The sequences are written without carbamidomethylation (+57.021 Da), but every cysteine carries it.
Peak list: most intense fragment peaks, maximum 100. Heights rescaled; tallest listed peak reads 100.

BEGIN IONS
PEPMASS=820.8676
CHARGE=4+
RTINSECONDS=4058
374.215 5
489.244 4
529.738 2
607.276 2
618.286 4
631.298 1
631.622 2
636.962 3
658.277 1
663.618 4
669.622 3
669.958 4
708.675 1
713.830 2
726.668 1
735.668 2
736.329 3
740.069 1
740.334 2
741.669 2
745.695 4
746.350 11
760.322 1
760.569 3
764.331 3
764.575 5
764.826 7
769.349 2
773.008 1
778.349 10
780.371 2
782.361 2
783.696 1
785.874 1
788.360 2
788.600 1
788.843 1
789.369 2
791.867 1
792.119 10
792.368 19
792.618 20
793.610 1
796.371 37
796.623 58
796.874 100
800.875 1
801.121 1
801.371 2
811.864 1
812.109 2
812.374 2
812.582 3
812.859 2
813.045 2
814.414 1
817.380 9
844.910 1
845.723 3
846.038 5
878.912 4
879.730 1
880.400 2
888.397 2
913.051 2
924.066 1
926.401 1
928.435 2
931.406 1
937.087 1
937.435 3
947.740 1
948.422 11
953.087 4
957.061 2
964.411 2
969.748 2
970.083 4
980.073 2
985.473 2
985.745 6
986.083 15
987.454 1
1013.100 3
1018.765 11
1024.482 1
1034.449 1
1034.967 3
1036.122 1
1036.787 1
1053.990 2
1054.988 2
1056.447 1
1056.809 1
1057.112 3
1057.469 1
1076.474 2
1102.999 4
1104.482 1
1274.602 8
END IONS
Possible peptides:
1. LLVSMCQGNRDERQS[+79.9663]VNHQMAQEDAQR [95%]
Modifications: phosphorylation on S15
Molecular formula: C126H211N46O49PS3
Intensity explained: 70%
Cleavages seen: 16 of 26
From protein: Annexin A7 (Anxa7, Q07076)
Stretches of unproven order: S4-M5, C6-D11, E12-R13, Q14-S15, V16-N17, A25-Q26
Peak assignments:
* 374.215 = y3
* 489.244 = y4
* 529.738 = y9-H2O++
* 607.276 = y10++
* 618.286 = y5
* 669.622 = y16+++
* 669.958 = y16+++ M+1
* 713.830 = y12++
* 735.668 = b18+++
* 746.350 = y6
* 764.331 = y25++++
* 764.575 = y25++++ M+1
* 764.826 = y25++++ M+2
* 778.349 = b19+++
* 780.371 = b13++
* 796.371 = p-H3PO4++++
* 796.623 = p-H3PO4++++ M+1
* 796.874 = p-H3PO4++++ M+2
* 812.374 = y14-H3PO4++
* 817.380 = y7
* 845.723 = b21+++
* 878.912 = b15-H3PO4++
* 888.397 = b22+++
* 913.051 = y22+++
* 931.406 = b23+++
* 948.422 = y8
* 969.748 = b24+++
* 970.083 = b24+++ M+1
* 985.473 = b9-H2O
* 985.745 = y24+++
* 986.083 = y24+++ M+1
* 1018.765 = y25+++
* 1034.449 = b17++
* 1036.122 = b26+++
* 1053.990 = b18-H3PO4++
* 1056.447 = y26+++
* 1076.474 = y9
* 1102.999 = b18++
* 1274.602 = b11

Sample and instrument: The sample originates from Mus musculus. Conditions of this sample: run type: fraction series; strain: C57BL/6; material: cerebellum; extract: synaptosome fraction; treatment: DSSO cross-linking; fraction: SCX fraction 18. enzyme=trypsin. The measurements used LTQ Orbitrap Elite as the mass spectrometer and CID for fragmentation.